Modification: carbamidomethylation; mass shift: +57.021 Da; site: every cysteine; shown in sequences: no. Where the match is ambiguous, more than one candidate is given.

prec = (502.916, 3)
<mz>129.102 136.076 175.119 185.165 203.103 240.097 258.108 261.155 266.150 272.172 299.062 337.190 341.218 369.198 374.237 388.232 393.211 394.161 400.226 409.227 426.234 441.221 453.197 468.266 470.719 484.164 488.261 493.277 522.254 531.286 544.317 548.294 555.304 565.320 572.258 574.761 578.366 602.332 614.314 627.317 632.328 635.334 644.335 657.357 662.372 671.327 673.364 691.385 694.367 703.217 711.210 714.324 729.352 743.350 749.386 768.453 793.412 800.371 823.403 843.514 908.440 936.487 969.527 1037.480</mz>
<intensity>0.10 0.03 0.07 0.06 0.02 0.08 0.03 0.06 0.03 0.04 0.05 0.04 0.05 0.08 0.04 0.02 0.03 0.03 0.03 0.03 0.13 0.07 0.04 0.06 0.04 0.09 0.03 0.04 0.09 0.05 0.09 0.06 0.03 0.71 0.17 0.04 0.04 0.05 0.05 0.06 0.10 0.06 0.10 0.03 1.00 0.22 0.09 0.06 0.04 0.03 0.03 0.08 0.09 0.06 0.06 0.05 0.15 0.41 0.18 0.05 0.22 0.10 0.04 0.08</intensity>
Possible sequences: {"IVEQEDMPPVGHR": 0.99}
Modifications: none
Matched intensity: 44%
Cleavages seen: 8 of 12
Protein: RNA helicase (CHLRE_10g427700v5, A0A2K3D9L7)
Location: 338-350
Precursor neutral mass: 1505.726 Da
Ion assignments:
175.119	y1
185.165	a2
240.097	internal-EQ-H2O
258.108	internal-EQ
369.198	y3
468.266	y4
488.261	internal-PPVGH
548.294	y5-NH3
565.320	y5
574.761	y10-NH3^2+
662.372	y6
714.324	b6
793.412	y7
908.440	y8
1037.480	y9

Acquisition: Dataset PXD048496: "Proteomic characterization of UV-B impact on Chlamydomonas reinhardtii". The sample comes from Chlamydomonas reinhardtii. Proteins were digested with trypsin. The mass spectrometer used for acquisition was Q Exactive HF.